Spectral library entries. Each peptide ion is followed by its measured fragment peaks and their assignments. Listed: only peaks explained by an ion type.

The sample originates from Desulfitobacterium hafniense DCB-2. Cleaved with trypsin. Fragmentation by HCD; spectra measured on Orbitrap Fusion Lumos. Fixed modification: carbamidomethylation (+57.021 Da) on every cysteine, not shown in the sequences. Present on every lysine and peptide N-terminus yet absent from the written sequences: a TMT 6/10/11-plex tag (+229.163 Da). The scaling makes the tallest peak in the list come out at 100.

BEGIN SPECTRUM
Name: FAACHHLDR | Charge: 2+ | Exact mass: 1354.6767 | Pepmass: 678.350
ProductMz intensity assignment
110.072 97 immonium H
175.120 100 y1
230.172 62 intact tag
290.146 16 y2
377.241 34 b1
420.284 25 a2
448.277 18 b2
519.317 26 b3
540.289 17 y4
788.415 26 a5
816.407 73 b5
953.467 22 b6
979.459 32 y8
END SPECTRUM
P(correct): 0.99

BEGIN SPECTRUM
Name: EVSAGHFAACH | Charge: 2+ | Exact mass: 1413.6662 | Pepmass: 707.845
ProductMz intensity assignment
110.072 82 immonium H
156.078 61 y1
230.172 77 intact tag
298.098 23 y2-H2O
316.109 19 y2
359.214 23 b1
405.722 51 b6++
479.258 39 b7++
514.775 47 b8++
545.316 22 b3
616.355 31 b4
673.377 100 b5
782.439 35 a6
810.435 64 b6
957.503 26 b7
1028.540 30 b8
END SPECTRUM
P(correct): 0.99